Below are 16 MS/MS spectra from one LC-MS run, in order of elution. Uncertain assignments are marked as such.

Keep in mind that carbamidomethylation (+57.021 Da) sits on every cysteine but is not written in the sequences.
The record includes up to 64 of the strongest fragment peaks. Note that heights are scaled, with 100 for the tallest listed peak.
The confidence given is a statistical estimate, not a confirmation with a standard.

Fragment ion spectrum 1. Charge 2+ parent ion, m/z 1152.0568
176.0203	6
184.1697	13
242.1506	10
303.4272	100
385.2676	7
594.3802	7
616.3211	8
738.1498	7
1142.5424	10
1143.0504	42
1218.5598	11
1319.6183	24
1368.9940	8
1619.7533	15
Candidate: QIVINDYHTSQQMQGQQQR at M+1 (high, 90%)
Peak labels: 1143.0504 precursor-NH3++ | 1319.6183 y11 | 1619.7533 y13 | 1218.5598 y10 | 1142.5424 precursor-H2O++ | 242.1506 b2 | 616.3211 y5

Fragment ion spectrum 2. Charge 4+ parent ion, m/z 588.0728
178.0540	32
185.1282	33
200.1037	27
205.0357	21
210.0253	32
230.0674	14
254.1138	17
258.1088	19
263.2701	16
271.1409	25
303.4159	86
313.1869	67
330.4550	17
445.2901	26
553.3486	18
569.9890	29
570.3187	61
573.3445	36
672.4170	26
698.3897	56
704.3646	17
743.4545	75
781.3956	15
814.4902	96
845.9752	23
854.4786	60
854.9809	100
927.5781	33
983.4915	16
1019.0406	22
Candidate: LAQAAADPSKPDQQLAAVQAARK at M+1 (high, 90%)
Peak labels: 854.9809 y16++ iso1 | 814.4902 y8 | 743.4545 y7 | 313.1869 b3 | 570.3187 y16+++ iso1 | 854.4786 y16++ | 698.3897 y13++ | 573.3445 y5 | 185.1282 b2 | 927.5781 y9 | 569.9890 y16+++ | 200.1037 AQ internal | 445.2901 y4 | 672.4170 y6 | 271.1409 AQA internal | 845.9752 y16-NH3++ | 258.1088 AAD internal

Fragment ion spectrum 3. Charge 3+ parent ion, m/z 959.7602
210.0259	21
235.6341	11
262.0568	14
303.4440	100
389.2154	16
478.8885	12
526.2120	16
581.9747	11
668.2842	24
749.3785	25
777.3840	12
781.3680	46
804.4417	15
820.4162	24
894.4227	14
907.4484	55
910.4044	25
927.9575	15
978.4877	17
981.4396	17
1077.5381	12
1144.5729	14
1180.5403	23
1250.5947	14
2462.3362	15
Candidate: HSWDAALEANGGGTGSDASNASASTTAGGGAK at M+1 (low, 50%) or HSWDAALEAN[Deamidated]GGGTGSDASNASASTTAGGGAK (very low, 25%) or HSWDAALEANGGGTGSDASN[Deamidated]ASASTTAGGGAK (very low, 15%)
Either deamidation, or the instrument picked a heavier isotope.
Peak labels under the best match: 907.4484 y11 | 781.3680 b7 | 749.3785 y9 | 910.4044 b8 | 668.2842 b6 | 820.4162 y10 | 978.4877 y12 | 981.4396 b9 | 389.2154 y5 | 526.2120 b4 | 1250.5947 y15

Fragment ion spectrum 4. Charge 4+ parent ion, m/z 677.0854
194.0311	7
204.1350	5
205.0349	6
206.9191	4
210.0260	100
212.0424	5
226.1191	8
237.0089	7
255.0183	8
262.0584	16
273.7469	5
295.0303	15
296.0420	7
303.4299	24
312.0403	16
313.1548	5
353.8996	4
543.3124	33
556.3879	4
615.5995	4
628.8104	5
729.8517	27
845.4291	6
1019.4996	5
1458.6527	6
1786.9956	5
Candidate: KPAIFDKDEPDMAPQSSSSQPLEGK at M+3 (high, 90%)
Peak labels: 543.3124 y5 | 729.8517 b13++ | 845.4291 y8 | 204.1350 y2 | 628.8104 b11++ | 1019.4996 y10

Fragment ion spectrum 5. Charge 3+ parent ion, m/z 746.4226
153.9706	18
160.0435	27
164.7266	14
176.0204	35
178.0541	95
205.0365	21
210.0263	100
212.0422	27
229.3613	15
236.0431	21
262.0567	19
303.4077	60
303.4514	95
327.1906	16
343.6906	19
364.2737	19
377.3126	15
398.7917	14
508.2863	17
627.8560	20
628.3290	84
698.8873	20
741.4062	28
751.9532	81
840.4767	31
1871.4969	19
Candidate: KAPKPAMPPPPAAAAVIGAPMPR at M+1 (low, 60%)
Peak labels: 628.3290 y6 | 840.4767 y8 | 741.4062 y7 | 698.8873 b15++ | 627.8560 b13++ | 508.2863 b10++

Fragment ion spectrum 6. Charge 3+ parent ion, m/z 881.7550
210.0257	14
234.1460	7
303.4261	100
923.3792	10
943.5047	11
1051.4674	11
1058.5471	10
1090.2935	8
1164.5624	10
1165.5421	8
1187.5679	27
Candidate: RLQAEMTLDEYQIKGSEDDWSK at M+1 (high, 90%)
Peak labels: 1187.5679 b10 | 1051.4674 y9 | 943.5047 b8 | 1058.5471 b9 | 923.3792 y8 | 1164.5624 y10 | 234.1460 y2

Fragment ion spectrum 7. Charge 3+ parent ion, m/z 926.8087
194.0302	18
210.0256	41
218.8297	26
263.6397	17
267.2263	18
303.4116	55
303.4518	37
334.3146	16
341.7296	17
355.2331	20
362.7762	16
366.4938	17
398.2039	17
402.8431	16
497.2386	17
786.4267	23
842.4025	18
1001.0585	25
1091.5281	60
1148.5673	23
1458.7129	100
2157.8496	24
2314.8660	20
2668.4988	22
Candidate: LLQQLGSQNISHPGTESSNPMNAVVR at M+1 (low, 60%)
Peak labels: 1458.7129 y14 | 1091.5281 y21++ | 786.4267 y7 | 355.2331 b3

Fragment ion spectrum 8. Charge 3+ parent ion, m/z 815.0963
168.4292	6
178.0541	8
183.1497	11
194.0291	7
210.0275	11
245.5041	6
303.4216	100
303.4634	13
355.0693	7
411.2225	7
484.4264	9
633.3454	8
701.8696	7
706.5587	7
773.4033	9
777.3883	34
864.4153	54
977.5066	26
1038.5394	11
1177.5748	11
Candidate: Q[Deamidated]KLKAEDLEPIAELSGSSNLGSR (very low, 35%) or QKLKAEDLEPIAELSGSSNLGSR at M+1 (very low, 25%)
Either deamidation, or the instrument picked a heavier isotope.
Peak labels under the best match: 864.4153 y9 | 777.3883 y8 | 977.5066 y10 | 1177.5748 y12 | 1038.5394 b9-H2O | 411.2225 EPIA internal

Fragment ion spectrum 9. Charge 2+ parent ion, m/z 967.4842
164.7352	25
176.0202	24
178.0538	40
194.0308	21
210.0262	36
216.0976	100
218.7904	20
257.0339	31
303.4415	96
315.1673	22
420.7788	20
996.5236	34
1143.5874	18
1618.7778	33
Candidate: SQVAAFDAFAATTTTTTTK at M+1 (low, 60%)
Peak labels: 216.0976 b2 | 996.5236 y10 | 1618.7778 y16 | 315.1673 b3 | 1143.5874 y11

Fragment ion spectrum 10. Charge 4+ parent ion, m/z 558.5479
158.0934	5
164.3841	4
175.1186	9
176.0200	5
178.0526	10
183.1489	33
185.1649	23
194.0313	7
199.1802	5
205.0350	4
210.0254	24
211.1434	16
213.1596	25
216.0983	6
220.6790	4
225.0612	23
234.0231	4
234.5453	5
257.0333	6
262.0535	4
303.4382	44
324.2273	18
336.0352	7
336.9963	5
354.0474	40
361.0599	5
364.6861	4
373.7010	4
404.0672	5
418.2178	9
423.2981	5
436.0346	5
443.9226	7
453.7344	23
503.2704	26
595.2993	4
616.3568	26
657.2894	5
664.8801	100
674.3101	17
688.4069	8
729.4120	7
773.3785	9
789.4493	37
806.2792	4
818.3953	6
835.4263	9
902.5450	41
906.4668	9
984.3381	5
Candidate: TNDKTNVEPLLVAPFEMRR at M+1 (very high, 99%)
Peak labels: 664.8801 y11++ | 503.2704 y8++ | 616.3568 y10++ | 453.7344 y7++ | 324.2273 PLL internal | 674.3101 b6 | 835.4263 y6 | 906.4668 y7 | 175.1186 y1 | 418.2178 y6++ | 773.3785 b7 | 729.4120 y12++ | 818.3953 y6-NH3 | 216.0983 b2 | 657.2894 b6-NH3 | 423.2981 PLLV internal | 158.0934 y1-NH3

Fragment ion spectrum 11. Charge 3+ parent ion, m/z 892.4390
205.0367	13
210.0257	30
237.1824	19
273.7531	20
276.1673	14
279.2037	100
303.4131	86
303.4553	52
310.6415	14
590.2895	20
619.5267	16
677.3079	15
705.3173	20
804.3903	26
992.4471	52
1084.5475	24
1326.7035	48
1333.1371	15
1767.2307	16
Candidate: LVNEERTLEIEVEQGMVDGQETR at M+1 (high, 90%)
Peak labels: 992.4471 y9 | 1326.7035 b11 | 804.3903 y7 | 705.3173 y6 | 590.2895 y5 | 276.1673 y2

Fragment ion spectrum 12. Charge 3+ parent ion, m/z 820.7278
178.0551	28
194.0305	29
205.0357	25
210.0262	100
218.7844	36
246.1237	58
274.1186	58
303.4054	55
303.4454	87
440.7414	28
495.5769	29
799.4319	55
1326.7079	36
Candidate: SWSEETAAAEAAVEDLPNVGEKR at M+1 (low, 60%)
Peak labels: 246.1237 a2 | 274.1186 b2 | 799.4319 y7 | 1326.7079 y12

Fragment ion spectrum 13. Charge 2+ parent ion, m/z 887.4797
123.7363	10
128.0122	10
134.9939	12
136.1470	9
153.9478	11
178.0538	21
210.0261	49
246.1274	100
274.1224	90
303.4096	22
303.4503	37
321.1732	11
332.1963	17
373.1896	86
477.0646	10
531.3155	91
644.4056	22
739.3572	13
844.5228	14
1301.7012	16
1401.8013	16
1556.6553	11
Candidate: CLVVNDDLTVLPLSSK at M+1 (high, 90%)
Peak labels: 246.1274 a2 | 531.3155 y5 | 274.1224 b2 | 373.1896 b3 | 644.4056 y6 | 1301.7012 y12 | 844.5228 y8 | 321.1732 y3

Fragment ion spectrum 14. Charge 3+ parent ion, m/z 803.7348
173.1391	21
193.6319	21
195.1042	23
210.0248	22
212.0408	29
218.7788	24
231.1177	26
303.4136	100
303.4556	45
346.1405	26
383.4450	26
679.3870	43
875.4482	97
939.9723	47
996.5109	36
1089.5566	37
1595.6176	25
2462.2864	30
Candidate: MVDALEYNDINAEVRGVLSSGR at M+1 (high, 90%)
Peak labels: 875.4482 y16++ | 939.9723 y17++ | 679.3870 y13++ | 1089.5566 y20++ | 996.5109 y18++ | 346.1405 b3 | 231.1177 b2

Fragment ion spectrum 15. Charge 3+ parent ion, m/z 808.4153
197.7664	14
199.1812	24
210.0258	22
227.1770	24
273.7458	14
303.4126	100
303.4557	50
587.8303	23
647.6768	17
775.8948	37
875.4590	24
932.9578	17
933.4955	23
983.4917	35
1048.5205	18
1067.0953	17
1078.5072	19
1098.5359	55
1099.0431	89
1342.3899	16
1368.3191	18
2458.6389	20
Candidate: ILTETDSLEMDLTGVMTLQRR at M+1 (high, 90%)
Peak labels: 1099.0431 y19++ iso1 | 1098.5359 y19++ | 983.4917 y17++ | 199.1812 a2 | 227.1770 b2 | 875.4590 y15++ | 587.8303 y10++ | 932.9578 y16++

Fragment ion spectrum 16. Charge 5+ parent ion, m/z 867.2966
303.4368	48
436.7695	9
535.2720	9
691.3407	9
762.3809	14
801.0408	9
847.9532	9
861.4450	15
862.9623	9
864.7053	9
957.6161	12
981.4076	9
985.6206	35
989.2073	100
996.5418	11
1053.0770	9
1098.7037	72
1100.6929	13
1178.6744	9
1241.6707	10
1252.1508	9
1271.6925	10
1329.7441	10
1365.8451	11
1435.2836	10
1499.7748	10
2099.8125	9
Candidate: LITPRPPPLLPAVPPLPTLDMFTKPKPMPSLIVAQVSSDR at M+2 (high, 90%)
Peak labels: 989.2073 y27+++ | 1098.7037 b10 | 985.6206 b9 | 861.4450 y8 | 762.3809 y7 | 1365.8451 b13 | 1271.6925 y12 | 1499.7748 y14 | 436.7695 b8++ | 691.3407 y6 | 862.9623 y16++

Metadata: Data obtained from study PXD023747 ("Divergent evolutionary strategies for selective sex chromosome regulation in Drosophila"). The sample was sourced from Drosophila virilis. Sample conditions: treatment: FLAG-only control pull-down; extract: anti-FLAG affinity purification, on-bead tryptic digest. Enzymatic digestion was performed using trypsin. Data were collected with HCD fragmentation on Q Exactive HF.